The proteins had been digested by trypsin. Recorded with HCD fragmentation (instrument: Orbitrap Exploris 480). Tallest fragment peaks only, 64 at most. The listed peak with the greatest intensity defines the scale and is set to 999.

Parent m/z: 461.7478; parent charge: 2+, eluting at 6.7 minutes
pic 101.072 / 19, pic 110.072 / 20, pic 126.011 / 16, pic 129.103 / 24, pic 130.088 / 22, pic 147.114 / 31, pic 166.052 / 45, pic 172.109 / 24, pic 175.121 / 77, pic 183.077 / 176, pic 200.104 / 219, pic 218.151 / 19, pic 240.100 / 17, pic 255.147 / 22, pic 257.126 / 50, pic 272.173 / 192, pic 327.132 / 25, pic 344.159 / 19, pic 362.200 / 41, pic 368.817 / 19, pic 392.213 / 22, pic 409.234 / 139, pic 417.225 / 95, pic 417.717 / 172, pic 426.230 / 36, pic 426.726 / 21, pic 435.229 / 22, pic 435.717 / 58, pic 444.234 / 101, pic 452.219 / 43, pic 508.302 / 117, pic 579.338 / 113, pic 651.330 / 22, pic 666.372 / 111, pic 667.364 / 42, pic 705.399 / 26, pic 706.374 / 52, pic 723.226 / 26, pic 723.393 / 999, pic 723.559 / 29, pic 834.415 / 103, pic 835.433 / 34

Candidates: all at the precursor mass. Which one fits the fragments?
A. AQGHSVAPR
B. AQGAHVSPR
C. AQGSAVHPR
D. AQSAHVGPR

Best fit: C
Matched b and y fragment ions: 9 for A, 9 for B, 13 for C and 7 for D.

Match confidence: 0.99
Matched peaks: 101.072 is Q immonium; 110.072 is H immonium; 172.109 is a2; 175.121 is y1; 183.077 is b2-NH3; 200.104 is b2; 240.100 is b3-NH3; 255.147 is y2-NH3; 257.126 is b3; 272.173 is y2; 327.132 is b4-NH3; 344.159 is b4; 362.200 is y7²⁺; 409.234 is y3; 417.225 is y8-H2O²⁺; 417.717 is y8-NH3²⁺; 426.230 is y8²⁺; 508.302 is y4; 579.338 is y5; 651.330 is b7; 666.372 is y6; 706.374 is y7-NH3; 723.393 is y7